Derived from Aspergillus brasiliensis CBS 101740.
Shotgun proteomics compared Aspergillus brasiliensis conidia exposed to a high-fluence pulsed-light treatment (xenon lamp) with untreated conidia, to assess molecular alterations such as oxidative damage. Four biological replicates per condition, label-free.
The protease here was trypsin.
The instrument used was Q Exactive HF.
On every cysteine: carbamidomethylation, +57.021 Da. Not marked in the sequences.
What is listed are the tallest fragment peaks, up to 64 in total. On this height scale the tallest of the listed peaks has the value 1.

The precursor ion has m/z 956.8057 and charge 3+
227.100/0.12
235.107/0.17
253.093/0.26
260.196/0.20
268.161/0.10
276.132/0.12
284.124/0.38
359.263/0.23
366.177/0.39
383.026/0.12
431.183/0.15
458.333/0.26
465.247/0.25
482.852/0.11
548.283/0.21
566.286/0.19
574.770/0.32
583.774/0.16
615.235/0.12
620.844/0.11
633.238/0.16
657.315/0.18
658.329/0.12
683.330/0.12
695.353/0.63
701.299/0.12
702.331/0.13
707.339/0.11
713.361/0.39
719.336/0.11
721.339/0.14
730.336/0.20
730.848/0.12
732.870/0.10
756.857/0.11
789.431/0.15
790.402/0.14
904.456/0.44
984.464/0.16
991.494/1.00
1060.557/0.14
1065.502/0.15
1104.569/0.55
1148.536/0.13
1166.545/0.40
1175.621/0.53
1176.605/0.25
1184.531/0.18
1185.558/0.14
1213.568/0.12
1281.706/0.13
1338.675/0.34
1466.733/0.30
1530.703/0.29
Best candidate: DHIVTFPADSTFAGAYAISDDSEVVLK (99%)
Modified residues: none | Monoisotopic mass: 2867.3865 Da | Source protein: Phosphatidylserine decarboxylase (ASPBRDRAFT_49221, A0A1L9U396) | Protein positions: 175-201 | Species: Aspergillus brasiliensis | Measured neutral mass: 2867.395 Da
Fragment assignments: 260.20 = y2 | 359.26 = y3 | 458.33 = y4 | 789.43 = y7 | 904.46 = y8 | 991.49 = y9 | 1104.57 = y10 | 1175.62 = y11 | 1338.68 = y12 | 1466.73 = y14 | 253.09 = b2 | 366.18 = b3 | 465.25 = b4 | 566.29 = b5 | 713.36 = b6 | 730.34 = b14++ | 1530.70 = b15 | 548.28 = b5-H2O | 695.35 = b6-H2O | 1065.50 = b10-H2O | 1166.55 = b11-H2O | 583.77 = b11-H2O++ | 657.32 = b12-H2O++ | 721.34 = b14-H2O++ | 756.86 = b15-H2O++ | 235.11 = int. AY | 276.13 = int. FAG | 284.12 = int. PAD